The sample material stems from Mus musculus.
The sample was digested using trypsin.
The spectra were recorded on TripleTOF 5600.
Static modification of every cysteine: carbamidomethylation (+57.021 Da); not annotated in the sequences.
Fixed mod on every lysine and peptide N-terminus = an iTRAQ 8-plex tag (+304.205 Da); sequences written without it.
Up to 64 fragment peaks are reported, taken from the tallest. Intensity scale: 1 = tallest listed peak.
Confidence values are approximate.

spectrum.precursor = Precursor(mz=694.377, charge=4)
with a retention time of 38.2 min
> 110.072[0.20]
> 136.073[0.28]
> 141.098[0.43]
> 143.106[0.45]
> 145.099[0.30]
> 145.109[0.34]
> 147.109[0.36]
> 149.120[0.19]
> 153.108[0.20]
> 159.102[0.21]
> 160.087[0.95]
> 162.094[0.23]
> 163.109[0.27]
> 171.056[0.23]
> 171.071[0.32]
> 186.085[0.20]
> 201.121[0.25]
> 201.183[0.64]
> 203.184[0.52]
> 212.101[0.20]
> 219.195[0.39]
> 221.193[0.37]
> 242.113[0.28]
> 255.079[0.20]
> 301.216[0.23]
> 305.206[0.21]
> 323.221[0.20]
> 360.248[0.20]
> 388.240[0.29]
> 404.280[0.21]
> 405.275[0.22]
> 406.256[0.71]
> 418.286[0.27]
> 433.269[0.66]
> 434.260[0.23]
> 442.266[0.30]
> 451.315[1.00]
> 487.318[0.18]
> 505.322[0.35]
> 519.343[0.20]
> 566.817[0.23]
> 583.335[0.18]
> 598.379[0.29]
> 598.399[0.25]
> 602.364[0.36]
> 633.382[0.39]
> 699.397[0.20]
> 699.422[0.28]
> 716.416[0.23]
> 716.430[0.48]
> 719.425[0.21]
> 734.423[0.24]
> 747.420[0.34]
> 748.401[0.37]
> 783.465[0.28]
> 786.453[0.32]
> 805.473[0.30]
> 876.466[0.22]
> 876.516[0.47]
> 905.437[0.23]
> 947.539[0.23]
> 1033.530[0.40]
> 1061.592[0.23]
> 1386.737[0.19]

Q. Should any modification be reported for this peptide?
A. No modifications to list.

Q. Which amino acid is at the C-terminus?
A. That is lysine (K).

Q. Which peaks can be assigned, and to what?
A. y1 451.32, y2 598.38, y4 783.47, b1 406.26, b2 505.32, b3 633.38, b4 734.42, b5 805.47, b6 876.52, b7 947.54, b8 1061.59, b2-H2O 487.32, b4-H2O 716.43

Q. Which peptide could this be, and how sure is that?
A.
- TVQTAAANAASTAATSAAQNAFK, 99%

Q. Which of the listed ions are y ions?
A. y1, y2 and y4.

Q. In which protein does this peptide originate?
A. Secretory carrier-associated membrane protein 1 (Scamp1, Q8K021), residues 312 to 334.

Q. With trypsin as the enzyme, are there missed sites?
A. None were missed.

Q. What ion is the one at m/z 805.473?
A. m/z 805.473 is labelled b5, which refers to the first 5 residues (TVQTA), charge 1+.